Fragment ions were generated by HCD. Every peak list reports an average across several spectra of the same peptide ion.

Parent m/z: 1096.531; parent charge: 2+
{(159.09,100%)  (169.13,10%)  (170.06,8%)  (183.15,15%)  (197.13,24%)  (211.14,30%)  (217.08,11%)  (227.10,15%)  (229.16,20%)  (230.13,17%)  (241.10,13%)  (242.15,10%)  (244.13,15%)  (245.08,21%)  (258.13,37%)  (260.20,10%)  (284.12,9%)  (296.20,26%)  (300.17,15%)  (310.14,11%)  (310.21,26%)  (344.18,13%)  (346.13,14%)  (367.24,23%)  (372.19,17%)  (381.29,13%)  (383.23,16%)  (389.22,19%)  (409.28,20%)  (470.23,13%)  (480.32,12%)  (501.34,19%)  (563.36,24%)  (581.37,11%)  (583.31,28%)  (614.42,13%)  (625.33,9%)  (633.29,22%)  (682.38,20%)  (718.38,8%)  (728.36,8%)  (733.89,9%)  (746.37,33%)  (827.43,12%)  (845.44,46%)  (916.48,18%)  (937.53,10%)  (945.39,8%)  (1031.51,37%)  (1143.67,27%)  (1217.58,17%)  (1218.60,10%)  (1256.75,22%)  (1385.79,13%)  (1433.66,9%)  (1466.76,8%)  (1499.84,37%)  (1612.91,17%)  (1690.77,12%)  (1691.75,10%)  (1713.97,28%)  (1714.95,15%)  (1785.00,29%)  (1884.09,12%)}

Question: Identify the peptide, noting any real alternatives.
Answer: YPETAALVADWTDEQIWAL, probability 0.99

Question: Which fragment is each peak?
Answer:
159.09  imm. W
244.13  int. TAA
346.13  int. TDE
389.22  y(3)
470.23  int. PETAA
583.31  int. PETAAL
633.29  b(6)
718.38  a(7)
728.36  b(7)-H2O
746.37  b(7)
827.43  b(8)-H2O
845.44  b(8)
916.48  b(9)
1031.51  b(10)
1217.58  b(11)
1218.60  b(11) 13C
1433.66  b(13)
1690.77  b(15)
1691.75  b(15) 13C

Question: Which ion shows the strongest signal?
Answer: That's imm. W at m/z 159.09, in other words the immonium ion of tryptophan.

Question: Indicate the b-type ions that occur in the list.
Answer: b6, b7, b8, b9, b10, b11, b13 and b15.

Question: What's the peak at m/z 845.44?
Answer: m/z 845.44 is due to b(8), that is, the first 8 residues (YPETAALV), charge 1+.